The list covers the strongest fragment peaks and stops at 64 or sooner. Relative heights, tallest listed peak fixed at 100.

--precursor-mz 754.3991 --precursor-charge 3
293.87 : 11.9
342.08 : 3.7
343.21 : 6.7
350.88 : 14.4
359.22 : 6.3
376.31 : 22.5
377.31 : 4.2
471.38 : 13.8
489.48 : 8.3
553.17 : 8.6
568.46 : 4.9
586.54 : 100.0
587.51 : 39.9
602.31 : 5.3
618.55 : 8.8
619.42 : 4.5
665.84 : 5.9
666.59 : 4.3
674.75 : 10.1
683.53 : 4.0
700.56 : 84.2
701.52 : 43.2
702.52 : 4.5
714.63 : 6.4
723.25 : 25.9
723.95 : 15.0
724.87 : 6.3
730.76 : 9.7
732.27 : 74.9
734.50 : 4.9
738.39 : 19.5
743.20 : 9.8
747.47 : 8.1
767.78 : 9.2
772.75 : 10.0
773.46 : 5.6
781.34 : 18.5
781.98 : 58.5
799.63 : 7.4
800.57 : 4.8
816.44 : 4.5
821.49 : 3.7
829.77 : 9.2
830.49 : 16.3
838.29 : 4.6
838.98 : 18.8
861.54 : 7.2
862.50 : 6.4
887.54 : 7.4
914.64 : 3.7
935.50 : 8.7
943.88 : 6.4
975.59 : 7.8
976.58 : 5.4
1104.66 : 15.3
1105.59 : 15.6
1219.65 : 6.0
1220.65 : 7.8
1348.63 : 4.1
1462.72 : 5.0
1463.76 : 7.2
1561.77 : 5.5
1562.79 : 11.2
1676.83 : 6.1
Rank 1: [+229.1629]-IQFENNEDQDVNPLK[+229.1629] (prob. 99%)
Calculated mass: 2260.1741 Da
Precursor mass error: +0.6 ppm
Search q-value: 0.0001
Taxon: Homo sapiens
Neutral mass: 2260.175 Da
Residues whose order the peaks leave open: none
Peak labels: 293.87 (y3²⁺) | 343.21 (b1) | 350.88 (y4²⁺) | 376.31 (y1) | 377.31 (y1 M+1) | 471.38 (b2) | 489.48 (y2) | 553.17 (b7²⁺) | 568.46 (y3-H2O) | 586.54 (y3) | 587.51 (y3 M+1) | 618.55 (b3) | 619.42 (b3 M+1) | 674.75 (b9²⁺) | 683.53 (y4-NH3) | 700.56 (y4) | 701.52 (y4 M+1) | 732.27 (b10²⁺) | 747.47 (b4) | 781.34 (b11²⁺) | 799.63 (y5) | 800.57 (y5 M+1) | 861.54 (b5) | 914.64 (y6) | 975.59 (b6) | 976.58 (b6 M+1) | 1104.66 (b7) | 1219.65 (b8) | 1462.72 (b10) | 1561.77 (b11)

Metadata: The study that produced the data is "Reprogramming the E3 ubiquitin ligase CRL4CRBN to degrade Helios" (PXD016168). This one is from Homo sapiens. Sample conditions: run type: fraction series; strain: Jurkat; material: cells; health: T-cell acute lymphoblastic leukemia cell line; time: 4 hours; tmt channels: vehicle (DMSO) x3, ALV1 1 µM, ALV2 1 µM; fraction: 19. Proteolysis: trypsin. Fragment spectra were generated by CID and measured on Orbitrap Fusion Lumos. Fragment m/z values are accurate only to about 0.5.